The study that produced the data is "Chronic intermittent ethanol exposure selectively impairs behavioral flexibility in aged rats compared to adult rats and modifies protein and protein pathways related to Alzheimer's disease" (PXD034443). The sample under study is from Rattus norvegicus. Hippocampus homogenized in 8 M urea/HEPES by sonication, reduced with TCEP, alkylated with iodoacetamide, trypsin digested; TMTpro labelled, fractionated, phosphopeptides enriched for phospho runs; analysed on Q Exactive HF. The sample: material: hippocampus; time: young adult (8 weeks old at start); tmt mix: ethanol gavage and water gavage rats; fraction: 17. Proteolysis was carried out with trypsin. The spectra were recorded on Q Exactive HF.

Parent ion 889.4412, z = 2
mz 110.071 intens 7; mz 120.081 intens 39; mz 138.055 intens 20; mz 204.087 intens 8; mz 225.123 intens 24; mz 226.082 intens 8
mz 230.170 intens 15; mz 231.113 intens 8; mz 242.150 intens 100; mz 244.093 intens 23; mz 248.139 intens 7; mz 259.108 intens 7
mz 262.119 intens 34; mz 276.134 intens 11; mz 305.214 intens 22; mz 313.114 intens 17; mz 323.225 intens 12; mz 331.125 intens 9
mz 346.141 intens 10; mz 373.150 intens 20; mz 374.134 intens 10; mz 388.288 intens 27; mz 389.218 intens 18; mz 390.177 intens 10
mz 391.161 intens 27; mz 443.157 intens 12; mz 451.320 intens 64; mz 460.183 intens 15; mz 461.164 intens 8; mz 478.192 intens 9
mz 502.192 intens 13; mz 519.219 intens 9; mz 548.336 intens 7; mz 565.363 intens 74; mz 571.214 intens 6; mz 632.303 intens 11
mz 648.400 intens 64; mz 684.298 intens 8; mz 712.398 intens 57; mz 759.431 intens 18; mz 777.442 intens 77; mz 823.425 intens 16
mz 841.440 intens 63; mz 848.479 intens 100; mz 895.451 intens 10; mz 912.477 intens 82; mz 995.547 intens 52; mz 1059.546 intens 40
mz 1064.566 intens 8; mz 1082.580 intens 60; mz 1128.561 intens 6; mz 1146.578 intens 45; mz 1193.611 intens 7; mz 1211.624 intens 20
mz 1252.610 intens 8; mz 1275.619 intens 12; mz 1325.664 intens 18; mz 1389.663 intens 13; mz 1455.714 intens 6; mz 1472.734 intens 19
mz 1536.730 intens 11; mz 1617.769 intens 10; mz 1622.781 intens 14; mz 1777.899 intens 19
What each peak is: 451.32 y1 +K(+304.21); 565.36 y2 +N; 712.40 y3 +M(+15.99); 841.44 y4 +E; 912.48 y5 +A; 1059.55 y6 +F; 1146.58 y7 +S; 1275.62 y8 +E; 1389.66 y9 +N; 1536.73 y10 +F; 242.15 b2 +IQ; 389.22 b3 +F; 632.30 b5 +NE; 548.34 y2-NH3; 648.40 y3-CH4SO; 777.44 y4-CH4SO; 823.43 y4-H2O; 848.48 y5-CH4SO; 895.45 y5-NH3; 995.55 y6-CH4SO; 1082.58 y7-CH4SO; 1128.56 y7-H2O; 1211.62 y8-CH4SO; 1325.66 y9-CH4SO; 1472.73 y10-CH4SO; 225.12 b2-NH3; 226.08 int(NE-H2O); 244.09 int(NE); 248.14 int(QF-CO); 262.12 int(FN); 276.13 int(QF); 313.11 int(NES-H2O); 331.13 int(NES); 373.15 int(FNE-H2O); 390.18 int(QFN); 391.16 int(FNE); 478.19 int(FNES); 519.22 int(QFNE); 120.08 immonium F; 305.21 cleaved tag
Peptide: IQFNESFAEM(+15.99)NK(+304.21)
Estimated confidence: 99%
Close rivals: none
PTMs: oxidation on M10 and a TMTpro tag on K12; Elemental formula: C72[13C]7H121N17[15N]2O25S; Monoisotopic mass: 1776.8677 Da; Precursor error: +0.1 ppm; Bond coverage: 10 of 11; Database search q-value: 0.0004; From protein: Cytochrome c oxidase subunit 4 isoform 1, mitochondrial (Cox4i1, P10888); Organism: Rattus norvegicus; Neutral mass: 1776.868 Da; Order taken from the database: I1-Q2